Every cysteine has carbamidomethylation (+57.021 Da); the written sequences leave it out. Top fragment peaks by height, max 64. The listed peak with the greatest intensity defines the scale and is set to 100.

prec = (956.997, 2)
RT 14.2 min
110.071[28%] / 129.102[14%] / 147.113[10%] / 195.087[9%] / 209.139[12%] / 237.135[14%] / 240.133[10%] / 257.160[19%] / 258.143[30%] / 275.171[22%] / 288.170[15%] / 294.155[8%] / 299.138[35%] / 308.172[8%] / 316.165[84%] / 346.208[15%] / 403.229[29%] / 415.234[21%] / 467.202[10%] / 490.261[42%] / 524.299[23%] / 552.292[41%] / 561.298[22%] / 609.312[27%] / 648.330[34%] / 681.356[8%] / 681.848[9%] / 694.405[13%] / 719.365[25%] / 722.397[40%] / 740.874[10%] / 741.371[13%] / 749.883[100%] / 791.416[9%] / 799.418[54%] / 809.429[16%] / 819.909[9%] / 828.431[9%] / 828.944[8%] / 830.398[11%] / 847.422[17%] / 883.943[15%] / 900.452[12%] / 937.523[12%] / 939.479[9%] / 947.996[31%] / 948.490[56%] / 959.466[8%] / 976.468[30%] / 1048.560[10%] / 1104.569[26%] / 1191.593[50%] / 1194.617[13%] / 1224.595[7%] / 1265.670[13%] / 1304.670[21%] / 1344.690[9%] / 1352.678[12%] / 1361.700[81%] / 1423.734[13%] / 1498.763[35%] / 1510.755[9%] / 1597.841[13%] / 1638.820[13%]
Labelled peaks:
147.11  y1
275.17  y2
346.21  y3
403.23  y4
490.26  y5
561.30  y6
648.33  y7
719.37  y8
847.42  y9
976.47  y10
1104.57  y11
1191.59  y12
1304.67  y13
1361.70  y14
681.36  y14^2
1498.76  y15
749.88  y15^2
799.42  y16^2
900.45  y17^2
316.17  b2
415.23  b3
552.29  b4
609.31  b5
722.40  b6
809.43  b7
937.52  b8
1194.62  b10
1265.67  b11
1423.73  b13
1510.76  b14
1638.82  b16
819.91  b16^2
883.94  b17^2
129.10  y1-18
257.16  y2-18
258.14  y2-17
830.40  y9-17
740.87  y15-18^2
741.37  y15-17^2
791.42  b7-18
1048.56  b9-18
288.17  a2
524.30  a4
694.41  a6
948.00  precursor-18^2
948.49  precursor-17^2
195.09  int HG
209.14  int VH-28
237.14  int VH
294.16  int VHG
308.17  int HGL
110.07  Imm-H
Proposed peptide: LW[+15.9949]VHGLSKEQASASGAQK - 90%
Mods: oxidation on W2 | Molecular formula: C83H133N25O27 | Bonds covered: 17 of 17 | From protein: Semenogelin-2 (SEMG2, Q02383) | Position in protein: 166-183

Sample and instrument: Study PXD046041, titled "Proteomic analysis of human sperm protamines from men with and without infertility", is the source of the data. The sample is from Homo sapiens. Proteins were digested with trypsin. Recorded on Orbitrap Fusion Lumos.